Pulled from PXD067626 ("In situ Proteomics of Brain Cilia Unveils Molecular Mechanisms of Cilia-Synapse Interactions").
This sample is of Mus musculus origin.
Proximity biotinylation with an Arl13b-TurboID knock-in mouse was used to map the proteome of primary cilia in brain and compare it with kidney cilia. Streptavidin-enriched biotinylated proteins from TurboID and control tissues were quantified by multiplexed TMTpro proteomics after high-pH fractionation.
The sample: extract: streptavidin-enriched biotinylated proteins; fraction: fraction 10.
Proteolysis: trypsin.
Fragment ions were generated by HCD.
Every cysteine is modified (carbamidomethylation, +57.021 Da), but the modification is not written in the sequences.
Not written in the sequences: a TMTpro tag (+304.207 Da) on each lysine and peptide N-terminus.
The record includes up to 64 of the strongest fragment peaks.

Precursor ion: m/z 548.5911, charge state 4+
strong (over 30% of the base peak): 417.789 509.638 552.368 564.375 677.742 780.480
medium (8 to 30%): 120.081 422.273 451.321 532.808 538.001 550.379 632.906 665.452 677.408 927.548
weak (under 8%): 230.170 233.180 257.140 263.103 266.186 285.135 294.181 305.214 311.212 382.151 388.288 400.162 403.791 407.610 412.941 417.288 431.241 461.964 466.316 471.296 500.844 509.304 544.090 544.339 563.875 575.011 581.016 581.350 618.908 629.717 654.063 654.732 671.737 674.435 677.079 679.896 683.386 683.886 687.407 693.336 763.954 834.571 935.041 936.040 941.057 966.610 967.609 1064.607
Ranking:
#1 PKPPVHFDITK | 0.99
Explained intensity: 75%; Protein match: Rho GTPase-activating protein 35 (Arhgap35, Q91YM2); Position in protein: 1044-1054; Observed mass: 2190.335 Da
Identified fragments: 564.375 -> b5++ | 509.638 -> b8+++ | 552.368 -> y2 | 780.480 -> y4 | 417.789 -> b2++ | 665.452 -> y3 | 927.548 -> y5 | 422.273 -> b6+++ | 451.321 -> y1 | 632.906 -> b6++ | 120.081 -> immonium F | 532.808 -> y6++ | 763.954 -> b8++ | 471.296 -> b7+++ | 400.162 -> int HFD | 305.214 -> intact tag | 544.339 -> parent-NH3++++ | 693.336 -> int PPVHFD | 544.090 -> parent-H2O++++ | 285.135 -> int HF | 263.103 -> int FD | 466.316 -> b3++ | 834.571 -> b2 | 1064.607 -> y6 | 581.350 -> b10+++ M+1 | 257.140 -> int HF-CO | 581.016 -> b10+++ | 294.181 -> int PPV | 431.241 -> int PPVH